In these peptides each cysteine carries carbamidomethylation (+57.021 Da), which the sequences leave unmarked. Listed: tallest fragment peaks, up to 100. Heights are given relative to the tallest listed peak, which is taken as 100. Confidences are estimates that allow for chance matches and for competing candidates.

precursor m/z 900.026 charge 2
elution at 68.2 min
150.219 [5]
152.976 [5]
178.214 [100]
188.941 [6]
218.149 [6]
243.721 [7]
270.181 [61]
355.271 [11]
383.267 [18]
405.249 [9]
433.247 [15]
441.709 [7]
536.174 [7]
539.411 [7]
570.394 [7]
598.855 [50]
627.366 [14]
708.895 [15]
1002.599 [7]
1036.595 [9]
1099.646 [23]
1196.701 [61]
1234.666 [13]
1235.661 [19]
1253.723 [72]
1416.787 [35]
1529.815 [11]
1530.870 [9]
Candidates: {"GVILYGPPGTGK(gg)TLLAK": "medium", "GVILYGPPGTGKTLLAK(gg)": "very low"}
Protein match: 26S proteasome regulatory subunit 4 (PSMC1, P62191)
Measured neutral mass: 1798.037 Da
Explained peaks for the first candidate:
  218.149 y2
  1002.599 y9
  1099.646 y10
  1196.701 y11
  598.855 y11²⁺
  1253.723 y12
  627.366 y12²⁺
  1416.787 y13
  708.895 y13²⁺
  270.181 b3
  383.267 b4
  355.271 a4

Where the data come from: The analysed material came from Homo sapiens. Experimental condition: strain: HEK293T; material: cells; genotype: mysterin wild type overexpression; extract: K-ε-GG ubiquitin remnant peptide enrichment. The peptides result from digestion with trypsin. Peptides were fragmented with HCD and the spectra were recorded on Orbitrap Fusion Lumos.